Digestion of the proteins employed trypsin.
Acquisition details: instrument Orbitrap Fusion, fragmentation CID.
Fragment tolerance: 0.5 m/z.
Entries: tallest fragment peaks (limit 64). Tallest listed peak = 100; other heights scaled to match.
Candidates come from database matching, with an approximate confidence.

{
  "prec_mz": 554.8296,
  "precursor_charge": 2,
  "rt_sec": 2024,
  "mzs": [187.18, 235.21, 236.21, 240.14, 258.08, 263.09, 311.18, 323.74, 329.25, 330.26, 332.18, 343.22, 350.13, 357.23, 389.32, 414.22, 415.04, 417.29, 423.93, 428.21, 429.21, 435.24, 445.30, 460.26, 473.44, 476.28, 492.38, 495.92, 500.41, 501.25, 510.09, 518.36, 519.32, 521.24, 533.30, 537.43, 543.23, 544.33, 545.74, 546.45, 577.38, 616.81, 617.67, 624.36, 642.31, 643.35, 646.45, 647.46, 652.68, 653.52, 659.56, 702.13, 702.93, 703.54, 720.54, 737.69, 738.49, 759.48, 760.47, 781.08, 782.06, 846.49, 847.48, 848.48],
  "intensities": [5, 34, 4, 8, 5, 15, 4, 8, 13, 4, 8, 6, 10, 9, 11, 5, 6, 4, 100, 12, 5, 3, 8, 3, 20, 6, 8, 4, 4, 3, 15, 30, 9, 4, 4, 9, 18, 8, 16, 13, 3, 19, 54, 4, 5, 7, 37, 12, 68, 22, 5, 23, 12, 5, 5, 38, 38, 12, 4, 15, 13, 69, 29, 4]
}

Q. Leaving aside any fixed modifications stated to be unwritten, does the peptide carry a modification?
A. No, none.

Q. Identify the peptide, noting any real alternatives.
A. YVSLKETIR (99%)

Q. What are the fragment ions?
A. y7^2 (423.93) | y7 (846.49) | y5 (646.45) | a2 (235.21) | y4 (518.36) | y7 iso1 (847.48) | y8^2 (473.44) | precursor-H2O^2 (545.74) | b2 (263.09) | y5 iso1 (647.46) | y6 (759.48) | y3 (389.32) | b3 (350.13) | y4 iso1 (519.32) | b3-H2O (332.18) | y5^2 (323.74) | b4-H2O (445.30) | b6 (720.54) | y6 iso1 (760.47) | y4-H2O (500.41) | a4 (435.24)

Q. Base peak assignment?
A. The identity of the m/z 423.93 peak is y7^2: the last 7 residues (SLKETIR), charge 2+.